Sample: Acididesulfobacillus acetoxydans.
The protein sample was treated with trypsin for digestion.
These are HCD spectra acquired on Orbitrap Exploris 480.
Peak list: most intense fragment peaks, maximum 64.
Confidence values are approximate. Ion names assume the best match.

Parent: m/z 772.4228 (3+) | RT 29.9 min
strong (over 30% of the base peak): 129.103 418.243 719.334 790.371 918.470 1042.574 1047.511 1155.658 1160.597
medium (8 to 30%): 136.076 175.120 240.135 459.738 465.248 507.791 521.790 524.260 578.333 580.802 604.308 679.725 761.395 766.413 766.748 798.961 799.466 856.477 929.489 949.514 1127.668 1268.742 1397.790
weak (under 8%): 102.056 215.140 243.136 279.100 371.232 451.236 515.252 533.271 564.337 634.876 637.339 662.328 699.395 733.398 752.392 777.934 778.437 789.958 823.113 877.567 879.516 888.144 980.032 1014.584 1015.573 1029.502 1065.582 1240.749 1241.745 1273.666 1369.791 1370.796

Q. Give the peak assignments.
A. 790.371 y(8), 1042.574 b(9), 1155.658 b(10), 719.334 y(7), 1047.511 y(10), 918.470 y(9), 418.243 y(4), 1160.597 y(11), 1397.790 b(12), 459.738 y(9)²⁺, 521.790 b(9)²⁺, 604.308 y(6), 1268.742 b(11), 578.333 b(10)²⁺, 929.489 b(8), 679.725 y(19)³⁺, 766.748 parent-NH3³⁺, 580.802 y(11)²⁺, 761.395 b(6), 949.514 b(17)²⁺, 799.466 b(14)²⁺ iso1, 798.961 b(14)²⁺, 175.120 y(1), 136.076 immonium Y, 465.248 b(8)²⁺, 524.260 y(10)²⁺, 1127.668 a(10), 766.413 parent-H2O³⁺, 856.477 b(15)²⁺, 533.271 y(5), 637.339 y(12)²⁺, 789.958 b(14)-H2O²⁺, 778.437 y(15)²⁺ iso1, 1029.502 y(10)-H2O, 1014.584 a(9), 279.100 b(2), 777.934 y(15)²⁺, 634.876 b(11)²⁺, 102.056 immonium E, 662.328 b(5), 1370.796 a(12) iso1, 699.395 b(12)²⁺, 1369.791 a(12), 1241.745 a(11) iso1, 243.136 int LE, 371.232 int LEK, 1240.749 a(11), 215.140 int LE-CO, 733.398 a(6)

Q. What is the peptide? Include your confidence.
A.
1) YDVQRVPALILEKADADSGVR (99%)